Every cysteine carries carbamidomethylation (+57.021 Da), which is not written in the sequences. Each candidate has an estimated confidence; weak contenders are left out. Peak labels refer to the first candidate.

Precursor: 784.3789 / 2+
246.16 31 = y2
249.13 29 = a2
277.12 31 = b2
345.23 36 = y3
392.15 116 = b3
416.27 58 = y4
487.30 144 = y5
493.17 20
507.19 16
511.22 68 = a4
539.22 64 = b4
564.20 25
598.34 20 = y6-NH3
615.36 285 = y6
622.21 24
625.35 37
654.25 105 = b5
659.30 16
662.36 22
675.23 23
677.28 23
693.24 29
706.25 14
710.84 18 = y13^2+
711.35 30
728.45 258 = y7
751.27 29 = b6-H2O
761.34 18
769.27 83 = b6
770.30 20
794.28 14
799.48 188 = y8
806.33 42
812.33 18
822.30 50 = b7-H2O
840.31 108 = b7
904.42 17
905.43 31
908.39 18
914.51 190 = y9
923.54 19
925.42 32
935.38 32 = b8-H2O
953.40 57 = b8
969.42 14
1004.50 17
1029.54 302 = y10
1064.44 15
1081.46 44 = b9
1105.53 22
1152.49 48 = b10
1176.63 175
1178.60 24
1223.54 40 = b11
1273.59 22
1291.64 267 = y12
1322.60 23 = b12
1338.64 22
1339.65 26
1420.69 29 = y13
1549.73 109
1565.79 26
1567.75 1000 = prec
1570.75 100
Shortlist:
* FEDFDDALQAAVAR [99%]
PTMs: none | Formula: C69H102N18O24 | Intensity explained: 78% | Cleavages seen: 12 of 13 | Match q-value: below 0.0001 | Stretches of unproven order: A13-R14

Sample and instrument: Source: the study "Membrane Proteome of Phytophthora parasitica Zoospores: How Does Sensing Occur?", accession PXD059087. Derived from Phytophthora nicotianae. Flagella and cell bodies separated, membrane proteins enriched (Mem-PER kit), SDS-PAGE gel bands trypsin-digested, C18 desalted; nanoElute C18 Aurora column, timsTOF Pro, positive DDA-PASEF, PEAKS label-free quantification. For digestion, trypsin was used. MS/MS acquired on timsTOF Pro.